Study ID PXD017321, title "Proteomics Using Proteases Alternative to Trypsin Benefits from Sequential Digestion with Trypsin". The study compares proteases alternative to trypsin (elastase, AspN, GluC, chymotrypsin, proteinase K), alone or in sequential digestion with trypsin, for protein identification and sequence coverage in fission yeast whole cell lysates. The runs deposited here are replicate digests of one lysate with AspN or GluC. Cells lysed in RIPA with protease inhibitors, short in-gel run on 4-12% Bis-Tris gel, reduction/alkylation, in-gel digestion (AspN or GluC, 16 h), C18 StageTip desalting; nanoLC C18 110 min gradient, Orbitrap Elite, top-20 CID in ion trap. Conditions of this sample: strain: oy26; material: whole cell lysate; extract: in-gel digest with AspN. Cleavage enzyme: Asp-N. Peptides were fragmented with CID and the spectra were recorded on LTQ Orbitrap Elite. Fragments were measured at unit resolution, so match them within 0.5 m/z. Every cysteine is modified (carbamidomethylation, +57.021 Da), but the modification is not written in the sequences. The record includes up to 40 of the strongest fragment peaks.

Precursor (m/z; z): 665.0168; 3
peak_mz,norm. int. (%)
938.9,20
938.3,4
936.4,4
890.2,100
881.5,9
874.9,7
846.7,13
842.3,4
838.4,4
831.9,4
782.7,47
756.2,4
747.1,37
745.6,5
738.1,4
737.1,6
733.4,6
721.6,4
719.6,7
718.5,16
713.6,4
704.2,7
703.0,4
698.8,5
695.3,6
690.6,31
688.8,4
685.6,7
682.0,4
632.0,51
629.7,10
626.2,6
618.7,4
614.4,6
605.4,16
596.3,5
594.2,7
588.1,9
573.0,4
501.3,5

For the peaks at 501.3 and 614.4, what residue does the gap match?
Gap: 113.1 | Match: leucine or isoleucine (L/I) | Residue mass: 113.1

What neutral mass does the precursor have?
1992.029 Da, found by subtracting 1.00728 from the m/z and multiplying the difference by 3.

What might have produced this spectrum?
1. DVSQALAPFKSMITEEKV (secure)

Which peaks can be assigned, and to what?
{"501.3": "b5", "596.3": "b6-H2O", "605.4": "y5", "614.4": "b6", "629.7": "b12-H2O++ or b12-NH3++", "685.6": "b7", "690.6": "y12++", "718.5": "y6", "719.6": "y6 isotope", "745.6": "b14++", "747.1": "y13++", "782.7": "y14++", "846.7": "y15++", "890.2": "y16++", "938.9": "b17++"}

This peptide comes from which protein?
Adenylosuccinate lyase (ade8, O60105), residues 461 to 478.